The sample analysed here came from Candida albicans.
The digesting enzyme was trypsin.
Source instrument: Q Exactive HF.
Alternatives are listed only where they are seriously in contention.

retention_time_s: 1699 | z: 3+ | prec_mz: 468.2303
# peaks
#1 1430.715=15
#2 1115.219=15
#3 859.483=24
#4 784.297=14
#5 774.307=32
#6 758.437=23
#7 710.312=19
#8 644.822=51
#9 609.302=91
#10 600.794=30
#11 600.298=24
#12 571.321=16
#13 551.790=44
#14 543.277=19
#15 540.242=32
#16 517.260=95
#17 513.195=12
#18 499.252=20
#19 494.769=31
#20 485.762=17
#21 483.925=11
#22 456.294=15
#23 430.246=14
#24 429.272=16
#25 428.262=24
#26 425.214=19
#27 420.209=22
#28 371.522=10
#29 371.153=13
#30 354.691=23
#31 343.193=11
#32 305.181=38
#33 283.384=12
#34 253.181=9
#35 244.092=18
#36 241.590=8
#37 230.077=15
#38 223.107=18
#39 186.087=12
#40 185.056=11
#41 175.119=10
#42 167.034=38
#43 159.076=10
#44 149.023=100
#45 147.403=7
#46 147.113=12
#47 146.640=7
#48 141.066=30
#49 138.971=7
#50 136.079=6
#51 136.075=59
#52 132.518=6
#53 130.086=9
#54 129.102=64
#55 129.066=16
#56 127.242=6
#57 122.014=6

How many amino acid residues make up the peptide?
It contains 14 residues.

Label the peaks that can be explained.
147.113	y1
305.181	y3
420.209	y4
517.260	y5
758.437	y7
859.483	y8
430.246	y8^2
494.769	y9^2
551.790	y10^2
609.302	y11^2
644.822	y12^2
186.087	b3
129.102	y1-18
130.086	y1-17
499.252	y5-18
485.762	y9-18^2
543.277	y10-17^2
600.298	y11-18^2
600.794	y11-17^2
129.066	internal-GA
141.066	internal-GT-18
159.076	internal-GT
230.077	internal-DN
244.092	internal-NE
371.153	internal-PN(deam)GT

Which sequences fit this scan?
* GGADNETLKPN(deam)GTK [99%]

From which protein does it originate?
Pyridoxine 4-dehydrogenase (CAALFM_CR09100CA, A0A1D8PTW9), residues 86 to 99.

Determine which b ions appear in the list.
b3.